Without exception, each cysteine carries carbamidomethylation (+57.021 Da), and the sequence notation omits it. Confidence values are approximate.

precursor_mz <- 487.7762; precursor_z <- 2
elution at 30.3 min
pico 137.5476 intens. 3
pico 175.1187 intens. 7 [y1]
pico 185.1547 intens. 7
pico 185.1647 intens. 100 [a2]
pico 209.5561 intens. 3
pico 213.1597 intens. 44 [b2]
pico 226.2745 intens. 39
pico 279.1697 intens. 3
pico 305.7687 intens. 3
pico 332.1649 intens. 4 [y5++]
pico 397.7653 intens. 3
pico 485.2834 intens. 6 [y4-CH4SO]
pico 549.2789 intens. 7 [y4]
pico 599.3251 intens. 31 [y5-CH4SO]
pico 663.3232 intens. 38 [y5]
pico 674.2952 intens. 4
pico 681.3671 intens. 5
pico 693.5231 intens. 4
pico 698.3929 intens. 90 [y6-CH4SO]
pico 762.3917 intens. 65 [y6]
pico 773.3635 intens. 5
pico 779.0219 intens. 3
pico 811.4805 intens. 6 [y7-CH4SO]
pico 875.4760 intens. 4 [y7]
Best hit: VIVNQM[Oxidation]VR - very strong, 99%
PTMs: oxidation on M6 | Calculated mass: 973.5379 Da | Matched intensity: 83% | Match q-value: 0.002 | From protein: DNA-directed RNA polymerase subunit beta N-terminal section (rpoB1, Q8HTL6) | Position in protein: 233-240 | Neutral mass: 973.538 Da | Order not shown by the fragments: Q5-V7

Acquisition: Organisms in this study: Synechocystis sp. PCC 6803 and Chlamydomonas reinhardtii. The proteins were cleaved with trypsin. Fragmentation technique: HCD.